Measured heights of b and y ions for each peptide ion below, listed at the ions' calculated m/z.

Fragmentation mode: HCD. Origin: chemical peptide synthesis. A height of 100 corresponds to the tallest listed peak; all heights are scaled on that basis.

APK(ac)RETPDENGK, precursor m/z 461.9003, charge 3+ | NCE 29
147.113   7 y1;
169.097   7 b2;
204.134   11 y2;
312.677   7 b5^2;
318.177   11 y3;
330.153   35 y6^2;
339.203   2 b3;
363.201   22 b6^2;
447.220   20 y4;
469.241   4 b8^2;
523.249   9 y9^2;
533.762   2 b9^2;
562.247   15 y5;
608.302   54 y10^2;
619.294   2 b11^2;
656.828   100 y11^2;
659.299   57 y6;
725.394   13 b6;
760.347   4 y7

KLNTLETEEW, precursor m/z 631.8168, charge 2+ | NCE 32
205.097   100 y1;
242.186   3 b2;
334.140   10 y2;
356.229   8 b3;
457.277   6 b4;
463.182   1 y3;
564.230   2 y4;
570.361   19 b5;
699.404   32 b6;
800.451   19 b7;
929.494   48 b8;
1058.536   56 b9

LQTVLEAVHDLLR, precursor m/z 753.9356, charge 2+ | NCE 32
175.119   14 y1;
242.150   64 b2;
288.203   5 y2;
343.198   39 b3;
401.287   18 y3;
412.243   4 y7^2;
442.266   13 b4;
476.764   3 y8^2;
496.282   4 b9^2;
516.314   17 y4;
533.306   11 y9^2;
582.840   13 y10^2;
633.364   36 y11^2;
653.373   45 y5;
697.394   10 y12^2;
752.441   27 y6;
823.478   52 y7;
952.521   70 y8;
1065.605   100 y9;
1106.584   7 b10;
1164.674   31 y10;
1265.721   97 y11

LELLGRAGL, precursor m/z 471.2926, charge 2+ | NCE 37
132.102   7 y1;
189.123   2 y2;
243.134   65 b2;
260.160   4 y3;
356.218   5 b3;
416.262   3 y4;
473.283   67 y5;
586.367   83 y6;
682.425   4 b6;
699.451   100 y7;
810.483   8 b8;
828.494   28 y8

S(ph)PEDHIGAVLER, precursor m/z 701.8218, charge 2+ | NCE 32
175.119   19 y1;
304.162   4 y2;
394.101   3 b3;
417.246   7 y3;
447.761   13 y8^2;
505.275   27 y9^2;
516.314   8 y4;
569.796   9 y10^2;
587.351   7 y5;
618.323   56 y11^2;
644.373   100 y6;
646.187   4 b5;
757.457   47 y7;
894.516   26 y8;
986.398   2 b9;
1009.543   47 y9;
1138.585   5 y10

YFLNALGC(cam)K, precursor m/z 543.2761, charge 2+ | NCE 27
147.113   2 y1;
307.143   4 y2;
311.139   43 b2;
364.165   15 y3;
388.210   3 y7^2;
424.223   4 b3;
461.744   4 y8^2;
477.249   12 y4;
538.266   1 b4;
548.286   13 y5;
609.303   2 b5;
662.329   41 y6;
775.413   100 y7;
922.482   20 y8

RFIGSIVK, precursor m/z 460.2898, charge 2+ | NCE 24
147.113   61 y1;
246.181   31 y2;
281.161   2 b5^2;
337.703   4 b6^2;
387.237   2 b7^2;
417.261   2 b3;
474.282   2 b4;
503.319   2 y5;
561.314   18 b5;
616.403   1 y6;
674.398   100 b6;
763.471   5 y7;
773.467   94 b7

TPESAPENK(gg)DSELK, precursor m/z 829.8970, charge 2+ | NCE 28
147.113   4 y1;
199.108   11 b2;
260.197   6 y2;
328.150   12 b3;
389.239   1 y3;
415.182   11 b4;
476.271   8 y4;
486.219   25 b5;
583.272   2 b6;
587.291   18 y9^2;
591.298   4 y5;
622.810   5 y10^2;
666.326   4 y11^2;
712.315   2 b7;
730.847   5 y12^2;
756.844   1 b13^2;
779.373   30 y13^2;
826.358   1 b8;
833.436   4 y6;
947.479   6 y7;
1068.496   1 b9;
1076.522   4 y8;
1173.575   100 y9;
1183.523   4 b10;
1244.612   15 y10;
1331.644   18 y11;
1399.597   2 b12;
1460.686   7 y12;
1512.681   1 b13

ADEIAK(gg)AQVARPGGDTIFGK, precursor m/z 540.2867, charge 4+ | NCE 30
147.113   9 y1;
187.071   50 b2;
204.134   19 y2;
316.114   37 b3;
351.203   25 y3;
429.198   12 b4;
446.232   3 y9^2;
464.287   3 y4;
500.235   6 b5;
524.283   7 y10^2;
553.637   24 y15^3;
559.801   57 y11^2;
565.334   9 y5;
577.316   44 y16^3;
609.336   84 y12^2;
615.011   20 y17^3;
658.025   3 y18^3;
671.345   3 b19^3;
673.365   61 y13^2;
680.361   2 y6;
682.868   2 b12^2;
696.367   6 y19^3;
708.883   100 y14^2;
737.383   3 y7;
742.373   5 b6;
794.404   2 y8;
813.410   3 b7;
829.952   22 y15^2;
865.471   34 y16^2;
891.457   10 y9;
922.013   5 y17^2;
941.469   2 b8;
1217.664   1 y12

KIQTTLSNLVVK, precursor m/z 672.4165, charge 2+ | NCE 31
147.113   52 y1;
242.186   25 b2;
246.181   75 y2;
345.250   20 y3;
370.245   20 b3;
443.753   9 b8^2;
458.334   7 y4;
471.293   7 b4;
500.295   32 b9^2;
549.830   7 b10^2;
551.827   7 y10^2;
599.364   3 b11^2;
608.369   4 y11^2;
659.409   42 y6;
685.424   12 b6;
772.493   33 y7;
873.540   38 y8;
886.499   46 b8;
974.588   81 y9;
999.583   55 b9;
1098.652   54 b10;
1102.647   100 y10;
1197.720   16 b11;
1215.731   41 y11

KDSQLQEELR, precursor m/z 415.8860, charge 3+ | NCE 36
175.119   68 y1;
230.114   2 b4^2;
244.129   33 b2;
288.203   82 y2;
331.161   14 b3;
417.246   35 y3;
459.220   30 b4;
546.288   100 y4;
572.304   12 b5;
674.347   33 y5

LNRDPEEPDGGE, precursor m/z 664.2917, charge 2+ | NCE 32
148.060   10 y1;
205.082   11 y2;
228.134   1 b2;
262.103   3 y3;
377.130   10 y4;
384.235   5 b3;
427.704   2 b7^2;
474.183   100 y5;
476.230   2 b8^2;
499.262   22 b4;
562.254   2 b10^2;
590.765   2 b11^2;
596.315   2 b5;
603.226   2 y6;
725.358   23 b6;
829.321   2 y8;
854.400   98 b7;
951.453   2 b8;
1066.480   8 b9;
1100.449   2 y10;
1123.501   7 b10;
1180.523   3 b11;
1214.492   2 y11

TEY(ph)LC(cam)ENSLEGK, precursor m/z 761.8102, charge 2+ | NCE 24
147.113   6 y1;
204.134   49 y2;
231.098   73 b2;
333.177   32 y3;
446.261   13 y4;
474.127   91 b3;
533.293   17 y5;
587.211   44 b4;
646.765   17 y10^2;
647.336   31 y6;
711.286   14 y11^2;
747.242   17 b5;
776.378   46 y7;
876.284   11 b6;
936.409   93 y8;
990.327   7 b7;
1049.493   69 y9;
1077.359   6 b8;
1190.443   6 b9;
1292.523   100 y10;
1319.486   14 b10